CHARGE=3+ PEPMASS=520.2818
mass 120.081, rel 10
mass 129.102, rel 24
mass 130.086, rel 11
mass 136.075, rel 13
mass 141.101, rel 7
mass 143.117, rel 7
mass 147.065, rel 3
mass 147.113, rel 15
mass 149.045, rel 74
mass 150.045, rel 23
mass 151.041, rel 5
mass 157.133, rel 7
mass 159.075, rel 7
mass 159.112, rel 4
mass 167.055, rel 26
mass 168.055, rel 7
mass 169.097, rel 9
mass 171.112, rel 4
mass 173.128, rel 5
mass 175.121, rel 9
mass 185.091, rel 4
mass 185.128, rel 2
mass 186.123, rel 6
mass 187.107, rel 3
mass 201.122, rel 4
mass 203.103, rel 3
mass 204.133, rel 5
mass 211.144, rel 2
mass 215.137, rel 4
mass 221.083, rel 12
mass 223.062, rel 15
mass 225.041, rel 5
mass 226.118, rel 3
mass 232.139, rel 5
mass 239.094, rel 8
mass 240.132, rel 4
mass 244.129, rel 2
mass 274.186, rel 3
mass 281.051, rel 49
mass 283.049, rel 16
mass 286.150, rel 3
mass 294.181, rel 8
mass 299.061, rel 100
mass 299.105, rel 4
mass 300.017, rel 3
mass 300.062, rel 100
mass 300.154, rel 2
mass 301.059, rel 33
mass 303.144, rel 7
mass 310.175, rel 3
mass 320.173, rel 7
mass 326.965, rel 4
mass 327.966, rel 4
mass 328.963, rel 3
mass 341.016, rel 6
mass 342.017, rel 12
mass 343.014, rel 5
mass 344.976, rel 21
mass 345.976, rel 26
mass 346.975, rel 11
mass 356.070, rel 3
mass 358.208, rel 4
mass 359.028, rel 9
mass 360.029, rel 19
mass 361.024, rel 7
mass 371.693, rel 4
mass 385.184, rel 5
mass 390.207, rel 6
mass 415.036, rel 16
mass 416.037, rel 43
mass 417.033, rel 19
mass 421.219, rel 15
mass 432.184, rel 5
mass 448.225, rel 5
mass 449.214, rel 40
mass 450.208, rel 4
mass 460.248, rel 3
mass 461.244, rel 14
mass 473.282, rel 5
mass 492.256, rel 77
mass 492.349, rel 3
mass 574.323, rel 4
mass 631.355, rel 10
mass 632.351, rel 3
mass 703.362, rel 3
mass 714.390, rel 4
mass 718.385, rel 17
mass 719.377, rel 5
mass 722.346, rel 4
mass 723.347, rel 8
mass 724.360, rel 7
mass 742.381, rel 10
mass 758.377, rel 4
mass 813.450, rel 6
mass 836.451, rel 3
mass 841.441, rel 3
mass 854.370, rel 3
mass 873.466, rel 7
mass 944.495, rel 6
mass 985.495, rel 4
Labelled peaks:
175.121: y(1) +R
390.207: y(3) +SQ
461.244: y(4) +A
574.323: y(5) +L
631.355: y(6) +G
718.385: y(7) +S
201.122: b(2) +LS
742.381: b(8)
371.693: b(8)^2
841.441: b(9) +V
421.219: b(9)^2
985.495: b(11) +SG
286.150: y(2)-NH3
944.495: y(10)-NH3
724.360: b(8)-H2O
173.128: a(2)
813.450: a(9)
Plausible peptides:
* LSRPGSGSVSGLASQR [90%]
Calculated monoisotopic mass: 1557.8223 Da; Precursor mass error: +0.8 ppm; Intensity explained: 10%; Cleavages seen: 8 of 15; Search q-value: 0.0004; Neutral mass: 1557.824 Da; Residues whose order the peaks leave open: L1-S2, R3-S8, S14-Q15

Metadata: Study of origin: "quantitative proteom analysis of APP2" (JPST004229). Organism: Arabidopsis thaliana. For digestion, trypsin was used. These are HCD spectra acquired on Orbitrap Exploris 480.